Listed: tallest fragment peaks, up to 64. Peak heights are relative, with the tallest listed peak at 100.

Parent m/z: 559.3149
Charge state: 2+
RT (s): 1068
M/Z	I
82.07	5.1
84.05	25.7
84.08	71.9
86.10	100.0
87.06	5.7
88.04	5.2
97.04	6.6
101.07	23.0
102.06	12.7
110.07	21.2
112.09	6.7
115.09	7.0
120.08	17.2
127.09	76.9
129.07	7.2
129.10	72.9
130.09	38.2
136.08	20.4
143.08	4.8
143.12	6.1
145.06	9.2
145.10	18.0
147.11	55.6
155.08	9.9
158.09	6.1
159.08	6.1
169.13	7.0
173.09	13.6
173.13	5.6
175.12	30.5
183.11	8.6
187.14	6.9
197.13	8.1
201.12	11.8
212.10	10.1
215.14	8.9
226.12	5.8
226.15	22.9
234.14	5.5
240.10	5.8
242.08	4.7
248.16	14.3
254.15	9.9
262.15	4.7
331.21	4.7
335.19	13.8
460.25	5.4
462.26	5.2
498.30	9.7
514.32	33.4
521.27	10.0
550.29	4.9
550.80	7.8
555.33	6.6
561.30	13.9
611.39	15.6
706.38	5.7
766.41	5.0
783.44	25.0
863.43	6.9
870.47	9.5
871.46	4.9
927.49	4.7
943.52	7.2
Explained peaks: y1 +K (147.11) | y2 +T (248.16) | y3 +S (335.19) | b4 (498.30) | b5 +L (611.39) | b6 +D[Carbamidomethyl] (783.44) | b7 +S (870.47) | y1-H2O (129.10) | y1-NH3 (130.09) | b6-NH3 (766.41) | p-NH3(2+) (550.80) | imm(E-H2O) (84.05) | imm(K-NH3) (84.08) | imm(L/I) (86.10) | imm(E) (102.06) | imm(R-NH3) (112.09)
Proposed peptide: RLEVLD[Carbamidomethyl]STK (confidence 0.90)
PTMs: carbamidomethylation on D6
Chemical formula: C47H84N14O17
Monoisotopic mass: 1116.6139 Da
Intensity explained: 47%
Bonds covered: 5 of 8
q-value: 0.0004
Order not shown by the fragments: R1-V4

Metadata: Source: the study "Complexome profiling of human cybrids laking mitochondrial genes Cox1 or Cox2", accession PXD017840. The sample was taken from Homo sapiens. Digestion enzyme: trypsin. Fragmentation was carried out by HCD, with Q Exactive as the instrument.